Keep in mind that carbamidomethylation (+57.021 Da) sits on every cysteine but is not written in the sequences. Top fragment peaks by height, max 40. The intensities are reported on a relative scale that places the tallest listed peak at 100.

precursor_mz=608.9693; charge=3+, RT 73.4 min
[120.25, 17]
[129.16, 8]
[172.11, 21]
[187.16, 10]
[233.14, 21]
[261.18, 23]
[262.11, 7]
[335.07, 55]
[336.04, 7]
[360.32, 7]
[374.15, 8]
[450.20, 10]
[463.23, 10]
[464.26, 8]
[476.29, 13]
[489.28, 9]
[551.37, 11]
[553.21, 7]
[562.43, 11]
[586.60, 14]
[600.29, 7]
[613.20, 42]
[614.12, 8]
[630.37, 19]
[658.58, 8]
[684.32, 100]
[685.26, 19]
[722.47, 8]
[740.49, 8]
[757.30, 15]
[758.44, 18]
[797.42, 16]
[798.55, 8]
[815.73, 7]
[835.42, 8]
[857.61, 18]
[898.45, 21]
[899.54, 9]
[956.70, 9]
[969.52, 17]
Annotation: 335.07 y2 +CR; 450.20 y3 +D; 613.20 y4 +Y; 684.32 y5 +A; 797.42 y6 +L; 898.45 y7 +T; 969.52 y8 +A; 172.11 b2 +GN; 757.30 b8; 476.29 y8-H2O 2+; 740.49 b8-NH3; 562.43 b12-H2O 2+; 685.26 y5 isotope; 798.55 y6 isotope; 899.54 y7 isotope
Candidate: GNVNTLSAVATLAYDCR
Estimated confidence: near certain, 99%
Next best: -
Molecular formula: C76H125N23O27S | Calculated monoisotopic mass: 1823.8836 Da | Mass error: +1.4 ppm | Bond coverage: 9 of 16 | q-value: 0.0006 | Measured neutral mass: 1823.886 Da

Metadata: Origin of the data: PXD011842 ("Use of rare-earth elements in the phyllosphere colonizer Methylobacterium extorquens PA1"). Taxon: Methylorubrum extorquens PA1. Sample details: strain: PA1; material: bacterial cells. Proteins were digested with trypsin. These are HCD spectra acquired on Orbitrap Fusion. Fragment tolerance: 0.5 m/z.